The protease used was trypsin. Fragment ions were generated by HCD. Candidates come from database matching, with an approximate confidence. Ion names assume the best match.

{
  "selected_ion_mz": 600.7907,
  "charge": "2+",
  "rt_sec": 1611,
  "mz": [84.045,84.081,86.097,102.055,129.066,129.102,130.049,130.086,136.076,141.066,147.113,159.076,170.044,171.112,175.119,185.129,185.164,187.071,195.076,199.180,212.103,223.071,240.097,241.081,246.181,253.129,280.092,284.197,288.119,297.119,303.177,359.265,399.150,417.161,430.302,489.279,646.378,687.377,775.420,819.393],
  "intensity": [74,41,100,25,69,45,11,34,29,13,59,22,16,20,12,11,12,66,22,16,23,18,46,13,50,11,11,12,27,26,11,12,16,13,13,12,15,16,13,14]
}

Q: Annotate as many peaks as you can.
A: [(147.11, "y1 +K"), (246.18, "y2 +V"), (359.27, "y3 +I"), (430.30, "y4 +A"), (646.38, "y6 +TD"), (775.42, "y7 +E"), (240.10, "b2 +(pyro)-QQ"), (297.12, "b3 +G"), (129.10, "y1-H2O"), (130.09, "y1-NH3"), (223.07, "b2-NH3"), (280.09, "b3-NH3"), (84.05, "a1"), (212.10, "a2"), (159.08, "int GE-CO"), (185.13, "int AI"), (187.07, "int GE"), (284.20, "int AIV"), (288.12, "int TDA"), (417.16, "int GEET"), (84.08, "immonium K-NH3"), (86.10, "immonium L/I"), (102.06, "immonium E")]

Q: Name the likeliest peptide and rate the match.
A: (pyro)-QQGEETDAIVK
Probability correct: 99%